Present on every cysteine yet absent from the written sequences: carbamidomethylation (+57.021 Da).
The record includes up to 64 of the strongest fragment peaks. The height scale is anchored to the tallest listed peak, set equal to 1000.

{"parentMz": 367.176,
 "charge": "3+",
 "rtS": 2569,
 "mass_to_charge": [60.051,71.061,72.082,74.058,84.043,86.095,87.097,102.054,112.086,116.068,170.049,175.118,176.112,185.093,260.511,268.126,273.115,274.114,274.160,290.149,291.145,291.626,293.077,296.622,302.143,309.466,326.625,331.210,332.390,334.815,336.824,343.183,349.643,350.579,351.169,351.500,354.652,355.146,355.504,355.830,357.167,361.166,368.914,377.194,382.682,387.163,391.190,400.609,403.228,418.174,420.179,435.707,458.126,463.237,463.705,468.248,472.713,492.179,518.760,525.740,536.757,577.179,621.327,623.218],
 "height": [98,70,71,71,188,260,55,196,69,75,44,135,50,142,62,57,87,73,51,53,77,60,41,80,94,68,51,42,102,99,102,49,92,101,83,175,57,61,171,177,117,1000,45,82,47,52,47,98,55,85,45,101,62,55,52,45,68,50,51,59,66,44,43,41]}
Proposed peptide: no confident match
Neutral mass: 1098.506 Da

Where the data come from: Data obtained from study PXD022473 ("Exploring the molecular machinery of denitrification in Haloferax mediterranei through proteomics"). Biological source: Haloferax mediterranei ATCC 33500. Conditions of this sample: strain: R-4 (ATCC 33500); material: membrane fraction (detergent micelles); genotype: wild type; treatment: anaerobic with 50 mM nitrate (denitrifying); time: 6 days anaerobic incubation; medium: 20% salt water with 0.5% yeast extract; extract: Triton X-100 solubilised membrane proteins; method: reversed-phase peptide LC, positive ESI QTOF, Auto MS/MS. The sample was digested using trypsin. Peptide fragmentation: CID.